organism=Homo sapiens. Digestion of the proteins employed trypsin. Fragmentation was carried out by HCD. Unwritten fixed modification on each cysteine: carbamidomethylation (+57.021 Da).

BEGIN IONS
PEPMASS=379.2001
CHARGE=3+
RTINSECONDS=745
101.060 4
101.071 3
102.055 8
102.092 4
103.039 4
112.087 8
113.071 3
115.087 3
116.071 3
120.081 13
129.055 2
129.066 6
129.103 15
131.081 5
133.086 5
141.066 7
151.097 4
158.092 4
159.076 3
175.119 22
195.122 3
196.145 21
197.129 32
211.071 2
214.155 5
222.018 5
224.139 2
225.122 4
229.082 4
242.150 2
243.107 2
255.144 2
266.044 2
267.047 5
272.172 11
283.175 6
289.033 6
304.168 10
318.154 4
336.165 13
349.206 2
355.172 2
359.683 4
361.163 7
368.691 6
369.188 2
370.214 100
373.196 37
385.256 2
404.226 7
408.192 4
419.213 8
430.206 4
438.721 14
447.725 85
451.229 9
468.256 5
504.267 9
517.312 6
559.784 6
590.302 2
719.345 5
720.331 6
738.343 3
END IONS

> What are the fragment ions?
447.725 is y7++; 373.196 is prec-H2O+++; 175.119 is y1; 438.721 is y7-H2O++; 120.081 is imm(F); 304.168 is y4++; 451.229 is y3; 504.267 is y8++; 419.213 is y6++; 102.055 is imm(E); 112.087 is imm(R-NH3); 141.066 is int(GT-H2O); 368.691 is y5++; 719.345 is y5-NH3; 131.081 is int(GT-CO); 214.155 is a2; 158.092 is y1-NH3; 359.683 is y5-H2O++; 225.122 is b2-NH3; 159.076 is int(GT); 101.071 is a1; 242.150 is b2; 590.302 is y4-NH3; 224.139 is b2-H2O

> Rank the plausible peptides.
QLGTERFER, 99%

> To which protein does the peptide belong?
Testis-specific gene 10 protein (TSGA10, Q9BZW7), residues 633 to 641.